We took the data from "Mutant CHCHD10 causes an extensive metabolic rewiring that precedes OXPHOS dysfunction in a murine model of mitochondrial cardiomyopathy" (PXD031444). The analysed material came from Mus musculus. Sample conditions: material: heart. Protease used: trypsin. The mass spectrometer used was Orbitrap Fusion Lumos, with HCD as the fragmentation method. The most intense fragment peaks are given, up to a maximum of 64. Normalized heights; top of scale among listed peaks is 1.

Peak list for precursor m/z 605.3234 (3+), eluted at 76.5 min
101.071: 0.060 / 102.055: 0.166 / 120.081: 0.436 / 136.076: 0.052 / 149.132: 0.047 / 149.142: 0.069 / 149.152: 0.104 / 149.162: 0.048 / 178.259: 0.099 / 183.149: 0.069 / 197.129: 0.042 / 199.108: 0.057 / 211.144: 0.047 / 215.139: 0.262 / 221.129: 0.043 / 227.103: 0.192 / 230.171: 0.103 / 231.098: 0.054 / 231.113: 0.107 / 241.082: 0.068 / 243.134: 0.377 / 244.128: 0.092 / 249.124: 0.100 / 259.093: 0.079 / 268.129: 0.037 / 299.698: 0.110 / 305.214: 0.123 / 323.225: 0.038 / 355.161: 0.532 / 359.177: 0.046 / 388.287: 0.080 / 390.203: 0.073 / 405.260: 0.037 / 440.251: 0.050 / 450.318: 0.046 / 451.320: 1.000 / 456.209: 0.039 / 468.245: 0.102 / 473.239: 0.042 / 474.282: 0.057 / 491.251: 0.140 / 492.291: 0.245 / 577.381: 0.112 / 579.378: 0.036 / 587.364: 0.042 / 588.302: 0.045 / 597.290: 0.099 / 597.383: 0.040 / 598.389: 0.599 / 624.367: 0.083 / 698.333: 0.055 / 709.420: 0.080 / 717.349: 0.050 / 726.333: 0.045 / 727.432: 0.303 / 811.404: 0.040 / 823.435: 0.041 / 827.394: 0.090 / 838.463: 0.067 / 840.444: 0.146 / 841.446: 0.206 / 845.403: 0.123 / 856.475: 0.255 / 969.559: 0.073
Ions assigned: Q immonium = 101.071 | E immonium = 102.055 | F immonium = 120.081 | internal TP = 199.108 | a2 = 215.139 | internal FT-CO = 221.129 | internal PE = 227.103 | internal EE-CO = 231.098 | internal FT-H2O = 231.113 | internal EE-H2O = 241.082 | b2 = 243.134 | internal FT = 249.124 | internal EE = 259.093 | y2^2 = 299.698 | intact tag = 305.214 | internal PEQ = 355.161 | b3 = 390.203 | y1 = 451.320 | internal TPEQ = 456.209 | internal PEQI = 468.245 | b4-H2O = 473.239 | b4 = 491.251 | b5 = 588.302 | internal PEQIE = 597.290 | y2 = 598.389 | y3-H2O = 709.420 | b6 = 717.349 | internal PEQIEE = 726.333 | y3 = 727.432 | b7-H2O = 827.394 | y4-H2O = 838.463 | b7 = 845.403 | y4 = 856.475 | y5 = 969.559
Candidate: IEFTPEQIEEFK(+304.21)
Chance of being right: 99%
Formula: C78[13C]7H129N15[15N]2O26; Share of listed intensity explained: 73%; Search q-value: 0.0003; Protein match: Myosin light chain 3 (Myl3, P09542); Position in protein: 53-64; Organism: Mus musculus; Observed mass: 1812.948 Da